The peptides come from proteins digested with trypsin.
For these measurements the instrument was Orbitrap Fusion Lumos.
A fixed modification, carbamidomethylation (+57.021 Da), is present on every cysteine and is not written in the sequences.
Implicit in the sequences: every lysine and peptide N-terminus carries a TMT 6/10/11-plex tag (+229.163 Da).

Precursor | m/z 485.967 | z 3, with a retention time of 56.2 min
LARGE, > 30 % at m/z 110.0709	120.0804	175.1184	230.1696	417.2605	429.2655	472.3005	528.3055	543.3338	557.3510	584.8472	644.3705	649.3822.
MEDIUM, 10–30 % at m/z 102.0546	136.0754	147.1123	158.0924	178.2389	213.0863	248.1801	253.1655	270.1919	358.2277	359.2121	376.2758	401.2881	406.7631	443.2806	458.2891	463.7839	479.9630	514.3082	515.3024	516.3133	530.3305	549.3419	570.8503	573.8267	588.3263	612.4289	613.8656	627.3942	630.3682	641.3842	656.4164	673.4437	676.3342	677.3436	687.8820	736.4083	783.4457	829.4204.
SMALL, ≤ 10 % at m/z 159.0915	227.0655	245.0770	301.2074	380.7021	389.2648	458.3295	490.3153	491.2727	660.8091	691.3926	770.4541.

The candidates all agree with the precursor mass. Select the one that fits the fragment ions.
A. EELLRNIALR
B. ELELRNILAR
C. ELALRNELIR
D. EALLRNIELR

The peptide is ELALRNELIR (C). Matched b and y ions by option: 5 for A, 5 for B, 14 for C and 11 for D.

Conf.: very strong
Interpreted peaks:
b7²⁺: 528.3055
whole tag: 230.1696
y1: 175.1184
b8²⁺: 584.8472
b3: 543.3338
y5: 644.3705
b2: 472.3005
y9²⁺: 549.3419
b1: 359.2121
y2-H2O: 270.1919
b4: 656.4164
b9²⁺: 641.3842
y6-NH3: 783.4457
imm. E: 102.0546
b5²⁺: 406.7631
y4: 530.3305
y1-NH3: 158.0924
b6²⁺: 463.7839
prec-H2O³⁺: 479.9630
y3: 401.2881